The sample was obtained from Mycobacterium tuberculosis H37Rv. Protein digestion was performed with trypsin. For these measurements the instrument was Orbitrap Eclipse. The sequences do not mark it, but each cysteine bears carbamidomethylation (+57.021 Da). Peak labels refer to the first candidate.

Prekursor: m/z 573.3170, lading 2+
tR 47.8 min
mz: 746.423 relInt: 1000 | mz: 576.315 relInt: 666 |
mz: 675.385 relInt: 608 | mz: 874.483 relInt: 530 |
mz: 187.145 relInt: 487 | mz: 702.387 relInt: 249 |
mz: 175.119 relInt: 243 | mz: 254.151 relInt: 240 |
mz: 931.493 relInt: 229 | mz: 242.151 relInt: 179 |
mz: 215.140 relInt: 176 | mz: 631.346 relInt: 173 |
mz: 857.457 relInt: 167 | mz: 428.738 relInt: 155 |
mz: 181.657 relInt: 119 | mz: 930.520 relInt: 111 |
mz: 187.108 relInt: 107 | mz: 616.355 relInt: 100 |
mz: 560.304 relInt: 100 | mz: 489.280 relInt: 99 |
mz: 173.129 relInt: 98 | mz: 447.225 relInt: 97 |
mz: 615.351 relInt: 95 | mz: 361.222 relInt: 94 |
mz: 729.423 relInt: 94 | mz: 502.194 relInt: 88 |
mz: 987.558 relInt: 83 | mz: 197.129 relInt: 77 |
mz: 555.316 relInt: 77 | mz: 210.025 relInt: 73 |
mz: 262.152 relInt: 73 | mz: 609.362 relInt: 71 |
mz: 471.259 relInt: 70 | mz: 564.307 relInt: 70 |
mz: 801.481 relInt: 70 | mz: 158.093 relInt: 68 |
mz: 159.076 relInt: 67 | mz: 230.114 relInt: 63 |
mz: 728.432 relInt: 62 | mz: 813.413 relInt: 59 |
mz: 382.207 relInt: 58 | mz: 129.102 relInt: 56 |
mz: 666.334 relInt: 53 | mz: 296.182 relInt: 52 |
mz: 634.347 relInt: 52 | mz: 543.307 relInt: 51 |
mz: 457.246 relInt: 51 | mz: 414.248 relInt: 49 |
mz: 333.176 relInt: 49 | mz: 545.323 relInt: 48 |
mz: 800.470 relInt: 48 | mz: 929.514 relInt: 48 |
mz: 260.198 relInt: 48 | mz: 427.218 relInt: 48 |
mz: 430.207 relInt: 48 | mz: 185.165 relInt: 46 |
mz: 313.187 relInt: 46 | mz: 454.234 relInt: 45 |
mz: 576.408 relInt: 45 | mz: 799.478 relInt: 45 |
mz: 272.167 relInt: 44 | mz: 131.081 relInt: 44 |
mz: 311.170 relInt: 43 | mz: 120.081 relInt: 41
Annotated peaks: [(175.119, "y(1) +R"), (262.152, "y(2) +S"), (361.222, "y(3) +V"), (489.280, "y(4) +Q"), (576.315, "y(5) +S"), (675.385, "y(6) +V"), (746.423, "y(7) +A"), (874.483, "y(8) +Q"), (987.558, "y(9) +L"), (159.076, "b(2) +AS"), (272.167, "b(3) +L"), (471.259, "b(5) +QA"), (158.093, "y(1)-17"), (857.457, "y(8)-17"), (428.738, "y(8)-18^2+"), (254.151, "b(3)-18"), (382.207, "b(4)-18"), (454.234, "b(5)-17"), (131.081, "a(2)"), (564.307, "parent-18^2+"), (187.108, "internal VS"), (242.151, "internal LQ"), (313.187, "internal LQA")]
Assignment: ASLQAVSQVSR [high]
PTMs: none | Molecular formula: C47H84N16O17 | Monoisotopic mass: 1144.6200 Da | Precursor error: -0.5 ppm | Intensity explained: 56% | Cleavages seen: 9 of 10 | Species: Mycobacterium tuberculosis | Neutral mass: 1144.619 Da